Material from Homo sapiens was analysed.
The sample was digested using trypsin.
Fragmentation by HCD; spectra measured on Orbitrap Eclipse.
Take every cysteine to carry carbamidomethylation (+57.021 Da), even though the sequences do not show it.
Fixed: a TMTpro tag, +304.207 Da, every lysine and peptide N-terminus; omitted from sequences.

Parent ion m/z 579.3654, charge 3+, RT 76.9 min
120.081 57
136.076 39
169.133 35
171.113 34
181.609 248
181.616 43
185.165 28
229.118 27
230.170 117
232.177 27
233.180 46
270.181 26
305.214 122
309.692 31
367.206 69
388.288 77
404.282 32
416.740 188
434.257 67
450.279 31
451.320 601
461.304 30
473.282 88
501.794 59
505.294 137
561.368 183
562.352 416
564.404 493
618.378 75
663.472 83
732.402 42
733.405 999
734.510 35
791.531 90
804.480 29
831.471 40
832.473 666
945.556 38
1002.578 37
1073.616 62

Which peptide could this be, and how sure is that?
EALDVLGAVLK
Chance of being right: 0.99

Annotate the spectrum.
- int LG, 171.113
- int LD, 229.118
- int VLG, 270.181
- tag ion, 305.214
- b(1)+, 434.257
- y(1)+, 451.320
- b(2)+, 505.294
- y(2)+, 564.404
- b(3)+, 618.378
- y(3)+, 663.472
- b(4)+, 733.405
- y(4)+, 734.510
- y(5)+, 791.531
- a(5)+, 804.480
- b(5)+, 832.473
- b(6)+, 945.556
- b(7)+, 1002.578
- b(8)+, 1073.616

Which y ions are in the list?
y1, y2, y3, y4 and y5.